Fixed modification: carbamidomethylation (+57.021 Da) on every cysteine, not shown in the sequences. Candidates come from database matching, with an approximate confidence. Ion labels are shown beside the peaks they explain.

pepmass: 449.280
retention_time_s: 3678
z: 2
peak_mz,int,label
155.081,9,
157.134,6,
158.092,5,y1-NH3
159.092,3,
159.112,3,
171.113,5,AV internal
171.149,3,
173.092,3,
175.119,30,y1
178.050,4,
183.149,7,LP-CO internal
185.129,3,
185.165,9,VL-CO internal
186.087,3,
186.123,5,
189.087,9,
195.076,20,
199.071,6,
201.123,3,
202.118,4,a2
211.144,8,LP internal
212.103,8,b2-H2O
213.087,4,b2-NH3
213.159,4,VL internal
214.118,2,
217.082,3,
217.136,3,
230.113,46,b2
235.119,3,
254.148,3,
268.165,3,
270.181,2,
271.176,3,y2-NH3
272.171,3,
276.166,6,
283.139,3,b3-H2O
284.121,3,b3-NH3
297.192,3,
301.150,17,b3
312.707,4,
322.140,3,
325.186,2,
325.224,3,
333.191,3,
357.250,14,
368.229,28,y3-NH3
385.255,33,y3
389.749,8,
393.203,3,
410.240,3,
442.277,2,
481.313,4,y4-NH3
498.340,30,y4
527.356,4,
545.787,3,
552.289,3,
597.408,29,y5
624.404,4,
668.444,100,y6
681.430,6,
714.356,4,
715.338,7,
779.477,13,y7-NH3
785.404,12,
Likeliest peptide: TQAVLPLR
Estimated probability: 0.99
Also possible: none in contention
Modifications: none; Formula: C40H72N12O11; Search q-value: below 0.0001; Protein: DNA gyrase subunit B (gyrB, Q5LWU8); Location: 448-455; Species: Ruegeria pomeroyi; Measured neutral mass: 896.545 Da

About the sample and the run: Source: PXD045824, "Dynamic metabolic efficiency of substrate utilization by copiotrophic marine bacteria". Species in the dataset: Alteromonas macleodii and Ruegeria pomeroyi DSS-3. Digestion protease: trypsin. The measurements were made on Orbitrap Fusion.